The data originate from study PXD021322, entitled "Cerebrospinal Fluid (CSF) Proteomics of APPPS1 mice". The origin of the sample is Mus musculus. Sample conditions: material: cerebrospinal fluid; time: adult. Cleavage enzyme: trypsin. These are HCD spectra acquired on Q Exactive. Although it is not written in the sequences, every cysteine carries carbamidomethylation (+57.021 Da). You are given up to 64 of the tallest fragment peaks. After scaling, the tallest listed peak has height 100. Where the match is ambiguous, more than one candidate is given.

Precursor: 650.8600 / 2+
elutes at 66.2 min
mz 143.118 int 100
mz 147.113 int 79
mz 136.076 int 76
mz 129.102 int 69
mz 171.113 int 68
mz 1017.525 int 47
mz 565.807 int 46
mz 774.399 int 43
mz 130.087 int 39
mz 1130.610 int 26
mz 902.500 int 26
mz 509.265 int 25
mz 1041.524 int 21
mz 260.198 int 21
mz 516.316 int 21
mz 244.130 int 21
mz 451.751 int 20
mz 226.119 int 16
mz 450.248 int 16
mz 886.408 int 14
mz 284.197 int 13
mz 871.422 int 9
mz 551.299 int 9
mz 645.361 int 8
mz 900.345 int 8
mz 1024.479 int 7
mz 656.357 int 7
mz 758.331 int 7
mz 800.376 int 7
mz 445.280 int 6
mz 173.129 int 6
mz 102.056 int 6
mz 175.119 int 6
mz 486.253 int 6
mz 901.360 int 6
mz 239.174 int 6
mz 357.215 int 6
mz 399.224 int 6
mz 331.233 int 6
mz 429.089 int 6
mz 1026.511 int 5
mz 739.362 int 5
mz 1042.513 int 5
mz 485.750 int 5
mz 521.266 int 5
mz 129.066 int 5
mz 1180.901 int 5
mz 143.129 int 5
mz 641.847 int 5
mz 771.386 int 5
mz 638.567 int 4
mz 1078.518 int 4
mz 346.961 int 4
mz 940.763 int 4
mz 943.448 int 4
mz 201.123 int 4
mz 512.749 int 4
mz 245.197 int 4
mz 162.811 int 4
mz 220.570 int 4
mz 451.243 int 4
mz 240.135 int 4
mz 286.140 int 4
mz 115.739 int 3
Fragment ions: y1 +K (147.113), y2 +I (260.198), y3 +A (331.233), y4 +N (445.280), y5 +A (516.316), y6 +E (645.361), y7 +E (774.399), y8 +K (902.500), y8²⁺ (451.751), y9 +D (1017.525), y9²⁺ (509.265), y10 +L (1130.610), y10²⁺ (565.807), b2 +GI (171.113), b3 +L (284.197), b4 +D (399.224), b6 +KE (656.357), b9²⁺ +EAN (485.750), b10 +A (1041.524), b10²⁺ (521.266), y1-H2O (129.102), y1-NH3 (130.087), b10-NH3²⁺ (512.749), a2 (143.118), prec-H2O²⁺ (641.847), int(DK) (244.130), int(LDK) (357.215), int(LDKE) (486.253), immonium E (102.056)
First choice: GILDKEEANAIK [0.99]
Modified residues: none; Molecular formula: C56H97N15O20; Calculated monoisotopic mass: 1299.7034 Da; Precursor error: +1.5 ppm; Bond coverage: 10 of 11; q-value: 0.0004; Taxon: Mus musculus; Stretches of unproven order: G1-I2